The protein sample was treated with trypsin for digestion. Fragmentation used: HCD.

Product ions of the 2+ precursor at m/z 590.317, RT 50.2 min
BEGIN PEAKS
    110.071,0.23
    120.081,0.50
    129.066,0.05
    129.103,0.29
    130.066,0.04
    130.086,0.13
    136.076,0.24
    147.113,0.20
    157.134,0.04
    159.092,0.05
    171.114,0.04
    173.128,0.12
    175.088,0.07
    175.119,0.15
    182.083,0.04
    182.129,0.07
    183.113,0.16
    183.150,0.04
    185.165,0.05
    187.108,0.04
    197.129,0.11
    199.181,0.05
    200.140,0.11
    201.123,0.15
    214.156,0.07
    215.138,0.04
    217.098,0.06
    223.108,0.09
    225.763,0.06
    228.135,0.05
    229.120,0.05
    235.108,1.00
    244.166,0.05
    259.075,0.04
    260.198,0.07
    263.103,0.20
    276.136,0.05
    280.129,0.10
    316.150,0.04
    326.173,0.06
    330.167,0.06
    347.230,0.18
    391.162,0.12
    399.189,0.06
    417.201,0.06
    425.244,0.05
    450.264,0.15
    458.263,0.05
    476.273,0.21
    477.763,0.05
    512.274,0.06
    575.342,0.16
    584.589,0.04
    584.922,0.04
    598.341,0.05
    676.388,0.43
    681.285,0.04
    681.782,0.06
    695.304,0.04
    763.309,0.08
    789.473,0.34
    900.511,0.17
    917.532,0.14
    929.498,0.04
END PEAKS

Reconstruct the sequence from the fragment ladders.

The precursor m/z of 590.317 at charge 2+ translates to a neutral mass of 1178.619 Da.

Starting from water plus a proton (19.018), the y series reads from the C-terminus:
y1 147.113: +128.095 = K
y2 260.198: +113.085 = L/I
y3 347.230: +87.032 = S
y4 476.273: +129.043 = E
y5 575.342: +99.069 = V
y6 676.388: +101.046 = T
y7 789.473: +113.085 = L/I
y8 917.532: +128.059 = Q
Taking the last y ion from MH+ leaves 262.09 = maybe D + F, or M + M; order not shown

Stepping through the b ions from the N-terminus, beginning from a proton (1.007):
b2 263.103: +262.096 = maybe D + F, or M + M; order not shown
b3 391.162: +128.059 = Q

So far the sequence reads [262.096 Da]QLTVESLK, with masses in place of the unread parts. Mass does not tell L from I, so L stands for either.

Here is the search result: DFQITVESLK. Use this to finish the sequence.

262.096 = DF (calculated 262.095)
Peptide mass: 1178.618 Da (calculated).

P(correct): 99%
Marked peaks: 120.08 [imm(F)], 129.10 [y1-H2O], 130.09 [y1-NH3], 147.11 [y1], 173.13 [internal-TV-CO], 183.11 [internal-TV-H2O], 197.13 [internal-IT-H2O], 201.12 [internal-TV], 215.14 [internal-IT], 229.12 [internal-VE], 235.11 [a2], 260.20 [y2], 263.10 [b2], 276.14 [internal-FQ], 316.15 [internal-VES], 330.17 [internal-TVE], 347.23 [y3], 391.16 [b3], 417.20 [internal-TVES], 450.26 [y8-H2O^2], 458.26 [y4-H2O], 476.27 [y4], 575.34 [y5], 676.39 [y6], 789.47 [y7], 900.51 [y8-NH3], 917.53 [y8]